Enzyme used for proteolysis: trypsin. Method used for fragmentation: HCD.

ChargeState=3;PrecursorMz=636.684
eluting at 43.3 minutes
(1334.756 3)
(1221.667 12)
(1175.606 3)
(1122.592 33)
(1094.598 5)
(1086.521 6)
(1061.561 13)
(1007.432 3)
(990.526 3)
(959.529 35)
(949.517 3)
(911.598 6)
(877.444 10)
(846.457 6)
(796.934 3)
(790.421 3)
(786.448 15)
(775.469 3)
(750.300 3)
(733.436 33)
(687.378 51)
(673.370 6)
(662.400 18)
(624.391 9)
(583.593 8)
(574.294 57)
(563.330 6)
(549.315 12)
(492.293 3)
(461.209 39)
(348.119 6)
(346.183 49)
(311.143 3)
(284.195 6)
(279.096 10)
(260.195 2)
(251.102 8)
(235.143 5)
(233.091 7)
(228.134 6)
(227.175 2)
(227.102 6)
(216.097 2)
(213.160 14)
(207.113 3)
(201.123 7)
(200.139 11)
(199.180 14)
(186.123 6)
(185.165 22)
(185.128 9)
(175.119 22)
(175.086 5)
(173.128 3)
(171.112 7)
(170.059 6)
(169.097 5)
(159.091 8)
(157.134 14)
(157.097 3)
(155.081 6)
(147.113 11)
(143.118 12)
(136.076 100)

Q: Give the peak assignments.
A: {"y(1) +R": 175.119, "y(3) +GN": 346.183, "y(4) +D": 461.209, "y(5) +I": 574.294, "y(6) +L": 687.378, "y(7) +V": 786.448, "y(8) +Y": 949.517, "y(10) +PE": 1175.606, "b(2) +AV": 171.112, "b(6)": 549.315, "b(7) +I": 662.400, "b(8) +A": 733.436, "b(10) +PE": 959.529, "b(11) +Y": 1122.592, "b(12) +V": 1221.667, "b(13) +L": 1334.756, "y(14)-NH3 2+": 796.934, "a(2)": 143.118, "a(11)": 1094.598, "internal-IA-CO": 157.134, "internal-AP": 169.097, "internal-IA": 185.128, "internal-VL-CO": 185.165, "internal-LI-CO": 199.180, "internal-VL": 213.160, "internal-PE": 227.102, "internal-LI": 227.175, "internal-VAG": 228.134, "imm. Y": 136.076}

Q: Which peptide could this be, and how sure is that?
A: AVAGLHIAPEYVLIDGNR
Confidence: high

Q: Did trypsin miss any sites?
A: Missed cleavages: none.

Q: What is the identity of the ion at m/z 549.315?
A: m/z 549.315 is assigned as b(6), that is, the first 6 residues (AVAGLH), charge 1+.